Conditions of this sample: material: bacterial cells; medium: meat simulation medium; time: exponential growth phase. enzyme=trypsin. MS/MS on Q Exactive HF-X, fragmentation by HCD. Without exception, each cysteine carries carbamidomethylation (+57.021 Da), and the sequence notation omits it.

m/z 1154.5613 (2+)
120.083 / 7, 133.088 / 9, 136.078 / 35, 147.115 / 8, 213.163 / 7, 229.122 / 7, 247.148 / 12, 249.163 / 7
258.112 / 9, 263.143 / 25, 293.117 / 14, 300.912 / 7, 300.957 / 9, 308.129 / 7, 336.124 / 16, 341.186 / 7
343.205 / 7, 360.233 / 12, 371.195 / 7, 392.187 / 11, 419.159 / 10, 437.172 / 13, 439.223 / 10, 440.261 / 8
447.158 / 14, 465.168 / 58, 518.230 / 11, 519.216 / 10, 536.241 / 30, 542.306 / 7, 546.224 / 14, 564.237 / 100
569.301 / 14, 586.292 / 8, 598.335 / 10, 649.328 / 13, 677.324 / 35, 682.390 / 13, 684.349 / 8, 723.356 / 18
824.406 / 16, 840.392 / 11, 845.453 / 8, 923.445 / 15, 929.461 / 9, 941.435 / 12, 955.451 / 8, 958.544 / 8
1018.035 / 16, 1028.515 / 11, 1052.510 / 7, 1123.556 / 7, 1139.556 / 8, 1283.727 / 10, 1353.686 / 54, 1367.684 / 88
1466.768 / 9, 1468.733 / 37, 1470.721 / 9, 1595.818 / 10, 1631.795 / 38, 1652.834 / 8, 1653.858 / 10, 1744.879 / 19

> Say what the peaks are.
147.115: y1 | 439.223: y3 | 586.292: y4 | 723.356: y5 | 824.406: y6 | 1052.510: y8 | 1123.556: y9 | 1367.684: y11 | 684.349: y11 2+ | 1468.733: y12 | 1631.795: y13 | 1744.879: y14 | 336.124: b3 | 465.168: b4 | 564.237: b5 | 677.324: b6 | 840.392: b7 | 941.435: b8 | 447.158: b4-H2O | 546.224: b5-H2O | 308.129: a3 | 437.172: a4 | 536.241: a5 | 649.328: a6 | 213.163: int(VI) | 229.122: int(EV) | 293.117: int(YE) | 392.187: int(YEV) | 120.083: Imm-F | 136.078: Imm-Y

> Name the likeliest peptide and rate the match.
N(deam)GYEVIYTPFAEVTHFYEK
Estimated probability: 0.98